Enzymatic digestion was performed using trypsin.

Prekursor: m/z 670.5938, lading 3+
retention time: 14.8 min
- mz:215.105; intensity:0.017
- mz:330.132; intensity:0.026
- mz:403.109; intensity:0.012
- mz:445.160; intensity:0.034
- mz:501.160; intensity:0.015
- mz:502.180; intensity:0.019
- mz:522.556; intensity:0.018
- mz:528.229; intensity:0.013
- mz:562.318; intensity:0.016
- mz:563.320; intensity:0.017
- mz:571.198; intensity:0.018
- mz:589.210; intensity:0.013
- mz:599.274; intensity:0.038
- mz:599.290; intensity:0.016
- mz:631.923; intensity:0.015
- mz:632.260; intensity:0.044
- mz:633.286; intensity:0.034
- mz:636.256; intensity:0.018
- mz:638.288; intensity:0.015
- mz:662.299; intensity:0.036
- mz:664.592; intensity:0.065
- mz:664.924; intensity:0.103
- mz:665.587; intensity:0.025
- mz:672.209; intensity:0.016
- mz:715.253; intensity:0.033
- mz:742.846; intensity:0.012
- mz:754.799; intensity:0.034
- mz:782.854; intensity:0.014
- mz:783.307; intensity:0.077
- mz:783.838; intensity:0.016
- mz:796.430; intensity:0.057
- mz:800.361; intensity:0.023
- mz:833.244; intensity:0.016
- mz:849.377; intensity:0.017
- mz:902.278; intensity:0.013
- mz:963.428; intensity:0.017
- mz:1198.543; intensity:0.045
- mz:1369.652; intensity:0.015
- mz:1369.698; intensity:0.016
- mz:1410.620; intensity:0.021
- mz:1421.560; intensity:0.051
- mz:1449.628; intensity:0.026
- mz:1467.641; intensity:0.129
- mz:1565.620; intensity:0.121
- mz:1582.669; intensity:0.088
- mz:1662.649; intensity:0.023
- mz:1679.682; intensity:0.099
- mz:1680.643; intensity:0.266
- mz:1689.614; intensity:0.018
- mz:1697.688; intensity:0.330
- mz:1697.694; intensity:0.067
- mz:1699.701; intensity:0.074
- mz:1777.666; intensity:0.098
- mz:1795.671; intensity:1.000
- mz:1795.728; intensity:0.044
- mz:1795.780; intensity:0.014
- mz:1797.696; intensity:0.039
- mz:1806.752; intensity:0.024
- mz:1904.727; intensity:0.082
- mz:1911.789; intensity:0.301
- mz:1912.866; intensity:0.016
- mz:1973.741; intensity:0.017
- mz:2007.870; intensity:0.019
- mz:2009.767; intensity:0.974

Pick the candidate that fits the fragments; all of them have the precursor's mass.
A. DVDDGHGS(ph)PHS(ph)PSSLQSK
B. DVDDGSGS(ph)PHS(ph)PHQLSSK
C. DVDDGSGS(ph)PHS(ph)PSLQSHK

The answer is B, DVDDGSGS(ph)PHS(ph)PHQLSSK. Per candidate, the matched b and y ions number 10 for A, 16 for B and 14 for C.

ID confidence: 99%
Fragment assignments: 215.105: b2, 330.132: b3, 445.160: b4, 502.180: b5, 562.318: y5, 571.198: b6-18, 589.210: b6, 599.274: y10(2+), 662.299: y12-98(2+), 664.592: precursor-18(3+), 664.924: precursor-17(3+), 715.253: b8-98, 754.799: y13(2+), 783.307: y14(2+), 796.430: y7, 963.428: y8, 1410.620: y13-98, 1421.560: y12, 1467.641: y14-98, 1565.620: y14, 1582.669: y15-98, 1662.649: y15-18, 1680.643: y15, 1689.614: b15, 1697.694: y16-98, 1777.666: y16-18, 1795.671: y16, 2009.767: precursor